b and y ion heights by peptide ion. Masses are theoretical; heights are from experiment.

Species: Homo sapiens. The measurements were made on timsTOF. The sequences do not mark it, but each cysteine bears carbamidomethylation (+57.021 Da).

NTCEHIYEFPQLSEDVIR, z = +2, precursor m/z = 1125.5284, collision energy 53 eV
- [387.271, 713] y3
- [505.171, 439] b4
- [631.341, 390] y5
- [642.230, 305] b5
- [718.373, 652] y6
- [755.314, 432] b6
- [831.457, 390] y7
- [918.377, 244] b7
- [1047.420, 360] b8
- [1056.568, 999] y9
- [1203.637, 402] y10

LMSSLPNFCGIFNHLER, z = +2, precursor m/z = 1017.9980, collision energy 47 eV
- [304.162, 592] y2
- [417.246, 999] y3
- [532.280, 691] b5
- [554.305, 401] y4
- [629.333, 333] b6
- [668.347, 333] y5
- [815.416, 327] y6
- [890.444, 512] b8
- [928.500, 549] y7
- [985.521, 500] y8
- [1145.552, 160] y9
- [1292.620, 259] y10
- [1481.692, 419] b13
- [1503.716, 55] y12
- [1616.800, 271] y13

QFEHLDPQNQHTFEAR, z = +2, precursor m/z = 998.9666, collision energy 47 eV
- [375.199, 224] y3
- [623.315, 821] y5
- [655.320, 999] b5
- [760.374, 719] y6
- [770.347, 616] b6
- [1002.475, 541] y8
- [1227.587, 710] y10
- [1342.613, 579] y11

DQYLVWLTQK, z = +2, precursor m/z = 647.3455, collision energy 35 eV
- [275.171, 561] y2
- [376.219, 768] y3
- [407.156, 528] b3
- [619.309, 231] b5
- [675.382, 595] y5
- [774.451, 999] y6
- [887.535, 503] y7
- [918.472, 570] b7

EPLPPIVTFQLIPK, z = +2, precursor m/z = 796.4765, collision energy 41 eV
- [244.166, 593] y2
- [340.187, 724] b3
- [437.239, 198] b4
- [598.392, 582] y5
- [647.376, 702] b6
- [745.461, 626] y6
- [746.445, 538] b7
- [846.508, 999] y7
- [847.492, 461] b8
- [945.577, 439] y8
- [994.561, 263] b9
- [1058.661, 834] y9
- [1122.619, 702] b10
- [1155.714, 659] y10
- [1235.703, 318] b11
- [1252.766, 604] y11
- [1348.787, 483] b12

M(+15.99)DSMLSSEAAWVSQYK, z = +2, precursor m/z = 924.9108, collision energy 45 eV
- [263.070, 536] b2
- [350.102, 421] b3
- [438.235, 217] y3
- [481.142, 548] b4
- [525.267, 572] y4
- [594.226, 349] b5
- [624.335, 397] y5
- [681.258, 716] b6
- [881.452, 66] y7
- [897.333, 367] b8
- [952.489, 108] y8
- [968.370, 289] b9
- [1081.531, 313] y9
- [1168.563, 199] y10
- [1255.595, 999] y11
- [1368.679, 211] y12
- [1411.587, 126] b13

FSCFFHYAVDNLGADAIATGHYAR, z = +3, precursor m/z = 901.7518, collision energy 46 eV
- [273.643, 715] y4(2+)
- [302.154, 341] y5(2+)
- [388.196, 894] y7(2+)
- [395.138, 625] b3
- [409.219, 512] y3
- [580.255, 699] b9(2+)
- [603.300, 739] y5
- [704.347, 439] y6
- [715.363, 300] y14(2+)
- [775.385, 934] y7
- [815.361, 357] b14(2+)
- [826.334, 487] b6
- [888.469, 788] y8
- [959.506, 707] y9
- [1060.435, 447] b8
- [1074.533, 999] y10
- [1145.570, 601] y11
- [1159.503, 219] b9
- [1202.591, 447] y12
- [1388.573, 309] b11